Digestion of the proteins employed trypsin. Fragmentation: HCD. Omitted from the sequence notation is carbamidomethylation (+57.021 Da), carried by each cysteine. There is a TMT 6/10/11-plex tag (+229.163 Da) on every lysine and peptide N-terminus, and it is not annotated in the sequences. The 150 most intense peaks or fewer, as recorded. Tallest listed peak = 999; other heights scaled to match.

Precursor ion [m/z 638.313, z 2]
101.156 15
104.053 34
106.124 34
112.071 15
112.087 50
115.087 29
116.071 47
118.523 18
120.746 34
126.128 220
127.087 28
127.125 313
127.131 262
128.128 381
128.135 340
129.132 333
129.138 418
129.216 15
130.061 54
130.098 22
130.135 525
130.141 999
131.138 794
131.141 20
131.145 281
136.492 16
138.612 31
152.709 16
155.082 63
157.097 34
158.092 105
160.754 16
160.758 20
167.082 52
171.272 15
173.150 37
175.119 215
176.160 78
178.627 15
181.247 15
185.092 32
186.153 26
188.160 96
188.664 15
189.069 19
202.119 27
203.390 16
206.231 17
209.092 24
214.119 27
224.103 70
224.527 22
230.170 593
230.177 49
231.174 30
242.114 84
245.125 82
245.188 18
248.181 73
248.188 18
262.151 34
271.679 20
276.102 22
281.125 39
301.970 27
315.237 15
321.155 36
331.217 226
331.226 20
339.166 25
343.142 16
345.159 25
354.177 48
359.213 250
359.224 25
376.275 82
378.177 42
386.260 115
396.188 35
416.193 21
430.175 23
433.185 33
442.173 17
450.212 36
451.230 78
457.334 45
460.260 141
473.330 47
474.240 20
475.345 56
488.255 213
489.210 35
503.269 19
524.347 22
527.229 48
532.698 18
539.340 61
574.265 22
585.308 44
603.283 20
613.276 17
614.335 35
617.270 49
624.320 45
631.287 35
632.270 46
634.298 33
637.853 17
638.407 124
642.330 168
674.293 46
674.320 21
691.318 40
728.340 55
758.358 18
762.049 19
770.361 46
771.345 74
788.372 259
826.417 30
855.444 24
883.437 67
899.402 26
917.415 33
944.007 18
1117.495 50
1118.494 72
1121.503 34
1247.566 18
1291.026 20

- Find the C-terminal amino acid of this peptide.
  R (arginine).

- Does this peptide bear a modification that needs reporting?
  No modifications to list.

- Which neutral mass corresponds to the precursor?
  It is 1274.611 Da, since (m/z − 1.00728) × 2 gives that value.

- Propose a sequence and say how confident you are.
  EEPGPSGMSR
Match confidence: very high

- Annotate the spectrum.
  - reporter, 130.141
- reporter, 131.138
- tag ion, 230.170
- reporter, 130.135
- reporter, 129.138
- reporter, 128.128
- reporter, 128.135
- reporter, 129.132
- reporter, 127.125
- reporter, 131.145
- reporter, 127.131
- y8, 788.372
- b1, 359.213
- a1, 331.217
- reporter, 126.128
- y1, 175.119
- b2, 488.255
- b4, 642.330
- a2, 460.260
- y1-NH3, 158.092
- internal GPS, 242.114
- y2-NH3, 245.125
- y8-NH3, 771.345
- internal GPS-H2O, 224.103
- b7, 883.437
- internal PG, 155.082
- internal PS-H2O, 167.082
- immonium R-NH3, 112.087
- y6-NH3, 617.270
- internal PGPSGM, 527.229
- y8-H2O, 770.361
- y7-NH3, 674.293
- b4-H2O, 624.320
- b3, 585.308
- y7, 691.318
- y4, 450.212
- a4, 614.335
- internal PGPSG, 396.188
- internal PS-CO, 157.097
- y2, 262.151
- immonium M, 104.053
- y6, 634.298
- y9, 917.415
- y4-NH3, 433.185
- internal PS, 185.092
- b6, 826.417
- tag ion 13C, 231.174
- internal PG-CO, 127.087
- y9-H2O, 899.402
- internal PGPS, 339.166
- a7, 855.444
- internal SGM, 276.102
- reporter, 131.141
- internal GM, 189.069

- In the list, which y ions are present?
  y1, y2, y4, y6, y7, y8 and y9.

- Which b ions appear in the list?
  b1, b2, b3, b4, b6 and b7.